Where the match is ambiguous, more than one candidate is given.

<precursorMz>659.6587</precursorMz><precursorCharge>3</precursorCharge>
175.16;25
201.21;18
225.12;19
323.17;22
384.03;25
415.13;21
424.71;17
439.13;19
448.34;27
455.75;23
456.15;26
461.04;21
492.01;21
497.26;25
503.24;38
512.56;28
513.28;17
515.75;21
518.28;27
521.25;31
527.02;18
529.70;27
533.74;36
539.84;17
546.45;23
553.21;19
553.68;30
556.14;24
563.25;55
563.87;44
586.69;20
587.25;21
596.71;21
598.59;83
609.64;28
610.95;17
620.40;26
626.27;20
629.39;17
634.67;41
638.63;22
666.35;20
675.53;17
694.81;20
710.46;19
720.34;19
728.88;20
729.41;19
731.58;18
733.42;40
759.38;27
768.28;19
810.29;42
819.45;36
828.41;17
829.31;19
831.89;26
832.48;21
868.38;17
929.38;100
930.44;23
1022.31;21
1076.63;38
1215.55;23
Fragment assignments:
m/z 175.16: y1
m/z 759.38: y6
m/z 929.38: y8
m/z 533.74: y9^2
m/z 733.42: y13^2
m/z 626.27: b5
m/z 810.29: b7
m/z 553.68: b10^2
m/z 415.13: y3-NH3
m/z 930.44: y8 iso1
Match: HLM[Oxidation]NNAITHGIETPQER
Probability correct: 98%
PTMs: oxidation on M3
Molecular formula: C82H133N27O28S
Share of listed intensity explained: 21%
Cleavages seen: 8 of 16
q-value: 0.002
Organism: Trichodesmium erythraeum
Order not shown by the fragments: H1-N4, A6-I7, E12-E16

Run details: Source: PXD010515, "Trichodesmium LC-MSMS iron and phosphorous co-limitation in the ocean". Species: Trichodesmium erythraeum IMS101. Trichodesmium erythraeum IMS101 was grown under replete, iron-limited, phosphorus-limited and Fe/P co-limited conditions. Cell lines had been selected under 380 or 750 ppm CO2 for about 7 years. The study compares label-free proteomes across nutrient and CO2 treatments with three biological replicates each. Protein cleavage by trypsin. Instrument used: Orbitrap Fusion. Fragment tolerance: 0.5 m/z.